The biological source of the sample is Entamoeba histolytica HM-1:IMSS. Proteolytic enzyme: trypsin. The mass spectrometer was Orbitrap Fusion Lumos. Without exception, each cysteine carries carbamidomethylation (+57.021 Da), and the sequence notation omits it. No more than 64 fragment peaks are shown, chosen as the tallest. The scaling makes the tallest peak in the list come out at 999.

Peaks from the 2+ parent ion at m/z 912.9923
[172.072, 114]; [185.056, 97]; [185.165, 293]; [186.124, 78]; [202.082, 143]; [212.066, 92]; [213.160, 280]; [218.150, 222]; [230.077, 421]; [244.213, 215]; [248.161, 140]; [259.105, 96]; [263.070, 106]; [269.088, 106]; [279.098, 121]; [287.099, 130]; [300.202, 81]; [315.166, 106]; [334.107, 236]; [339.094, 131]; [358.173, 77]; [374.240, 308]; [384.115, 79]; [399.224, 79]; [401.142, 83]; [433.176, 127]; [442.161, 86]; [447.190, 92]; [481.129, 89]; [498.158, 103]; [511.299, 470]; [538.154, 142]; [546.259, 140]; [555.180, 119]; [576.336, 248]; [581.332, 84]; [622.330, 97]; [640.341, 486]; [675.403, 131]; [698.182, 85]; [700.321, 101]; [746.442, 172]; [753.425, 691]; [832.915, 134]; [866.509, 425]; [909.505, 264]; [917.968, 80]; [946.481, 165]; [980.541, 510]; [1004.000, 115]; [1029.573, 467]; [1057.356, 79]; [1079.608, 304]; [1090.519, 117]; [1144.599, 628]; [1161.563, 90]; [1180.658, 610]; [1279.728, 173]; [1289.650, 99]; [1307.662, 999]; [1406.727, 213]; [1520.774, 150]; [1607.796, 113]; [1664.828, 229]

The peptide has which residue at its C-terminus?
Lysine, i.e. K.

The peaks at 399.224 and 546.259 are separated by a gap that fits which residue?
Here the gap is 147.035, a match for methionine (M) with oxidation with its residue mass of 147.035.

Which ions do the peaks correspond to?
1180.66	y(11)
980.54	y(9)
1079.61	y(10)
185.17	a(2)
213.16	b(2)
909.51	y(8)
576.34	y(5)
334.11	internal ADM[Oxidation]
1279.73	y(12)
746.44	y(7)
546.26	b(5)
248.16	y(2)
675.40	y(6)
433.18	internal ADM[Oxidation]V
315.17	internal VSQ
447.19	internal LADM[Oxidation]
581.33	b(6)-CH4SO
399.22	b(4)

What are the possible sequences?
VLADM[Oxidation]VTVAYAVSQITK
Estimated probability: 0.99
Alternative assignments: none

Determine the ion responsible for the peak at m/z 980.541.
The signal at m/z 980.541 is annotated y(9): the last 9 residues (AYAVSQITK), charge 1+.

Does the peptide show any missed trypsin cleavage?
Missed cleavages: none.